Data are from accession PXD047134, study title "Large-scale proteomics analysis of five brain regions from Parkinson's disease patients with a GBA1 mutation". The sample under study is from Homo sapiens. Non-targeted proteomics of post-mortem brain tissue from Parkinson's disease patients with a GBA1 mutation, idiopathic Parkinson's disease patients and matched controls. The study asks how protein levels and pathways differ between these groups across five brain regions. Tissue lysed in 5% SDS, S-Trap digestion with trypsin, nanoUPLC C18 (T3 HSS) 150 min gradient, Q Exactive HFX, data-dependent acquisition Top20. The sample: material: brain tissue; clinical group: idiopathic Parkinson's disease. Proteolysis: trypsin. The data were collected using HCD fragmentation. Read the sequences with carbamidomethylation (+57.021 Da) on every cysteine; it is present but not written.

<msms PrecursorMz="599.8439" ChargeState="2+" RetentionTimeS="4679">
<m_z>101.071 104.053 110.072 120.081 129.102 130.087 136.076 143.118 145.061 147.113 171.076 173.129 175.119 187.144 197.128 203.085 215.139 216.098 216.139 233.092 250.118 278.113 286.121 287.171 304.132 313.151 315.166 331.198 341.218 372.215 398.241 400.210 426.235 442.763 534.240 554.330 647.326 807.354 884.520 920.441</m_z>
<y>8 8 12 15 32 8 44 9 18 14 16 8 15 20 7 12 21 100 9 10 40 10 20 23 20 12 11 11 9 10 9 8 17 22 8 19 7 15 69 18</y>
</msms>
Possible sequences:
* SGAVPTNLKPSK (fair, 80%)
* none of these (speculative, 20%)
What each peak is: 129.102 [y1-H2O+]; 130.087 [y1-NH3+]; 145.061 [b2+]; 147.113 [y1+]; 216.098 [b3+]; 287.171 [a4+]; 313.151 [PTN internal]; 315.166 [b4+]; 331.198 [y3+]; 426.235 [b9-NH3++]; 442.763 [y8++]; 554.330 [PTNLK internal]; 884.520 [y8+]